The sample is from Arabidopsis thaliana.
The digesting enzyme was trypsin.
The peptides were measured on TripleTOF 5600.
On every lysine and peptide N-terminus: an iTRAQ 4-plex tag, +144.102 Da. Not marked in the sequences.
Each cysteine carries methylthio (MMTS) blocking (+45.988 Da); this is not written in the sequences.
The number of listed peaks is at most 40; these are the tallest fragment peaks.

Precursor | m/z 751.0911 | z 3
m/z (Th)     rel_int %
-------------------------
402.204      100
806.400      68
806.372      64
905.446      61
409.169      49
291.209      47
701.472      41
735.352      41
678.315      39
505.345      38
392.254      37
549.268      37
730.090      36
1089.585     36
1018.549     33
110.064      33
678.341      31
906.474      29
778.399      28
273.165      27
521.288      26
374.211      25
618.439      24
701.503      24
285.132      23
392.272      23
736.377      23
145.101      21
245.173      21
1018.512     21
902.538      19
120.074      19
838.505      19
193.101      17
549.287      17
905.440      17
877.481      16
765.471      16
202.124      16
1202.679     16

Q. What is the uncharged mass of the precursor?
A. In daltons, 2250.251, from (m/z − 1.00728) × 3.

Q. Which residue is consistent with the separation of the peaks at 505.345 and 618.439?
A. Observed 113.094, residue mass 113.084, matched to leucine or isoleucine (L/I).

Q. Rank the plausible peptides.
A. GAEFEGAVIALFHM[+15.9949]LITK
Posterior probability: 0.99

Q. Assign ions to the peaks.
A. {"402.204": "b3", "806.372": "b7", "905.446": "b8", "701.472": "y5-CH4SO", "735.352": "b6", "678.315": "b5", "505.345": "y3", "1089.585": "b10", "1018.549": "b9", "273.165": "b2", "521.288": "a4", "374.211": "a3", "618.439": "y4", "392.272": "y2", "245.173": "a2", "902.538": "y6", "549.287": "b4", "765.471": "y5", "1202.679": "b11"}

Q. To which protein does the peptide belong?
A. Translocon Sec61/SecY plug domain-containing protein (AN1_LOCUS2975, A0A654EF34), residues 209 to 226; it is shared, with other genes numbering 5.

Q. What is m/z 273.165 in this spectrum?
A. Ion b2 is the peak at m/z 273.165: the first 2 residues (GA), charge 1+.

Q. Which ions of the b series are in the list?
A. b2, b3, b4, b5, b6, b7, b8, b9, b10 and b11.